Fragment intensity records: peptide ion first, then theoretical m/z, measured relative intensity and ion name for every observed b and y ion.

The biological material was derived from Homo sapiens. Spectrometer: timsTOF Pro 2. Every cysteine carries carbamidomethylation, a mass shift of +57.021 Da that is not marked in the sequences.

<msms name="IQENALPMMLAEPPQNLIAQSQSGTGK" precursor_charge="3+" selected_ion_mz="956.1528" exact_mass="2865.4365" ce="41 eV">
<Mz>577.294 669.357 763.402 863.422 897.450 919.984 976.506 1099.551 1203.633 1341.654 1525.797</Mz>
<rel>999 886 920 920 704 715 863 568 114 613 102</rel>
<label>"y6" "b6" "y15++" "y9" "b8" "y18++" "y10" "y21++" "y12" "b12" "y15"</label>
</msms>

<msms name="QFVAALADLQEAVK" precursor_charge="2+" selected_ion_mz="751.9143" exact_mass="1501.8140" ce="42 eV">
<Mz>276.134 375.203 446.240 446.261 517.277 574.320 630.361 687.404 701.398 802.430 816.425 873.468 929.509 986.552 1057.568 1057.589 1128.626 1227.694</Mz>
<rel>722 408 532 693 314 635 430 656 408 467 518 394 160 999 467 729 430 372</rel>
<label>"b2" "b3" "b4" "y4" "b5" "y5" "b6" "y6" "b7" "y7" "b8" "y8" "b9" "y9" "b10" "y10" "y11" "y12"</label>
</msms>

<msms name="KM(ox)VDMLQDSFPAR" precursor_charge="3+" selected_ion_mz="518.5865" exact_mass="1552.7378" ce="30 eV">
<Mz>343.209 375.206 467.243 490.233 490.277 577.309 590.277 606.275 621.273 692.336 734.358 820.395 933.479</Mz>
<rel>197 407 999 592 407 700 127 388 643 910 363 204 280</rel>
<label>"y3" "b3" "y8++" "b4" "y4" "y5" "y10++" "b10++" "b5" "y6" "b6" "y7" "y8"</label>
</msms>

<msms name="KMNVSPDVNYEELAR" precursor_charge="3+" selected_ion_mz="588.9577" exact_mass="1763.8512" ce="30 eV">
<Mz>359.240 386.687 473.254 488.283 497.254 560.286 603.293 617.325 646.810 657.339 772.366 780.389 871.434 894.432 985.477 1108.527 1148.541</Mz>
<rel>563 555 594 363 525 333 376 517 329 282 598 999 102 218 282 269 278</rel>
<label>"y3" "b7++" "b4" "y4" "y8++" "b5" "y10++" "y5" "y11++" "b6" "b7" "y6" "b8" "y7" "b9" "y9" "b10"</label>
</msms>

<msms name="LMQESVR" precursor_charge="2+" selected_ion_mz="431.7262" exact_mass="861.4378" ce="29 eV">
<Mz>274.187 361.219 490.262 618.321 749.361</Mz>
<rel>547 245 302 999 434</rel>
<label>"y2" "y3" "y4" "y5" "y6"</label>
</msms>

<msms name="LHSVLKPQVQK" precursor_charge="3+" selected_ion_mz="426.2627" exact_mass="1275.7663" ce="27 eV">
<Mz>251.150 300.179 338.182 364.227 374.240 420.769 437.251 470.303 502.298 513.819 550.335 565.838 582.348 599.351 727.446 775.482 840.530 939.599 1026.631</Mz>
<rel>235 662 496 547 420 725 617 325 356 999 299 541 611 853 713 331 802 242 57</rel>
<label>"b2" "y5++" "b3" "y6++" "y3" "y7++" "b4" "y8++" "y4" "y9++" "b5" "b10++" "y10++" "y5" "y6" "b7" "y7" "y8" "y9"</label>
</msms>